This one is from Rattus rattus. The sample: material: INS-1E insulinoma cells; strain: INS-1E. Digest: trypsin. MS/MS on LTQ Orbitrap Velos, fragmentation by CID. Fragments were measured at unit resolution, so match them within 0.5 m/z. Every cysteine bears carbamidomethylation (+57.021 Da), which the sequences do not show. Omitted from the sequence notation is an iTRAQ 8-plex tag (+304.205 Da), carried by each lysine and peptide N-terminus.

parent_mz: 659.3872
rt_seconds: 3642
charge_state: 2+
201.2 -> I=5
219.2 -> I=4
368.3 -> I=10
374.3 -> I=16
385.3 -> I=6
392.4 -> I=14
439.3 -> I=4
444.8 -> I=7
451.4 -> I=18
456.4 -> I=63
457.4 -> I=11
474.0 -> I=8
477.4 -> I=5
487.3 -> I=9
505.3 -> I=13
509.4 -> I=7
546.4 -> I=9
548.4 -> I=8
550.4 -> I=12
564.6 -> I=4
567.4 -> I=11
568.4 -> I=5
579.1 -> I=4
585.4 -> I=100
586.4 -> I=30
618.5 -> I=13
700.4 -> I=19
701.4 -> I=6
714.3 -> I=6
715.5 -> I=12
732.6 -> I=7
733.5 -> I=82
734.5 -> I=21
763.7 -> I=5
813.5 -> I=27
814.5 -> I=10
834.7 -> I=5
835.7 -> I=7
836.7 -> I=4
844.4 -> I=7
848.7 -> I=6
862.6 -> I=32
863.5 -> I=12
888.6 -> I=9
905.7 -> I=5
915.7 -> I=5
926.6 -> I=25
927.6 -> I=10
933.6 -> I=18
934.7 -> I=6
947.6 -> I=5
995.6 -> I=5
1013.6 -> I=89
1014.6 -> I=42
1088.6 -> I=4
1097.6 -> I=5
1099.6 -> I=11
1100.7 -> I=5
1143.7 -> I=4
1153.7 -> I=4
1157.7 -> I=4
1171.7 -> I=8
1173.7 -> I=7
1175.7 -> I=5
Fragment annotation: 368.3 y3-NH3, 385.3 y3, 392.4 b1, 439.3 y4-NH3, 456.4 y4, 457.4 y4 isotope, 477.4 a2, 487.3 b2-H2O, 505.3 b2, 567.4 y5-H2O, 585.4 y5, 586.4 y5 isotope, 618.5 b3, 700.4 y6, 701.4 y6 isotope, 715.5 b4-H2O, 733.5 b4, 734.5 b4 isotope, 813.5 y7, 814.5 y7 isotope, 862.6 b5, 863.5 b5 isotope, 905.7 a6, 915.7 b6-H2O, 926.6 y8, 927.6 y8 isotope, 933.6 b6, 934.7 b6 isotope, 1143.7 b8
Top candidate: SILDEAPLR
Assignment confidence: very strong
Also possible: none
Mods: only the fixed ones | Precursor mass error: -0.6 ppm | Backbone bonds with an ion: 7 of 8 | Protein: Rab GTPase-binding effector protein 2 (Rabep2, Q62835) | Protein positions: 538-546 | Order taken from the database: P7-L8